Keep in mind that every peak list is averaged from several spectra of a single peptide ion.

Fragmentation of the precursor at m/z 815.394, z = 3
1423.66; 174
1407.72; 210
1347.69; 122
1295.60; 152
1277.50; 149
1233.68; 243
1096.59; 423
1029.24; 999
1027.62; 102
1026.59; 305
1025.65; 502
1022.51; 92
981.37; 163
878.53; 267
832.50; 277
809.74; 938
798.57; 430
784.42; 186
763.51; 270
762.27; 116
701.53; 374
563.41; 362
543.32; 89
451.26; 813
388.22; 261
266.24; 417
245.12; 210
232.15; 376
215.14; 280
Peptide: QMQAEC[Carbamidomethyl]TFTNHAFDSLIPSL[Label:13C(6)]K - high
Calculated monoisotopic mass: 2443.1607 Da
Matched intensity: 71%
Protein: ABC transporter arginine-binding protein 1 (artJ, P30860)
Position in protein: 57-77
Fragment matches: 232.15 (a2); 266.24 (y2); 388.22 (b3); 563.41 (y5); 701.53 (b12-H2O^2); 763.51 (y7); 798.57 (y14^2); 809.74 (p-H2O^3); 832.50 (b14-H2O^2); 878.53 (y8); 1025.65 (y9); 1026.59 (y9 iso1); 1029.24 (y18^2); 1096.59 (y10); 1233.68 (y11); 1347.69 (y12)

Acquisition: Derived from Escherichia coli. Fragmentation method: HCD. Fragment masses are of low resolution, good to about 0.5 m/z.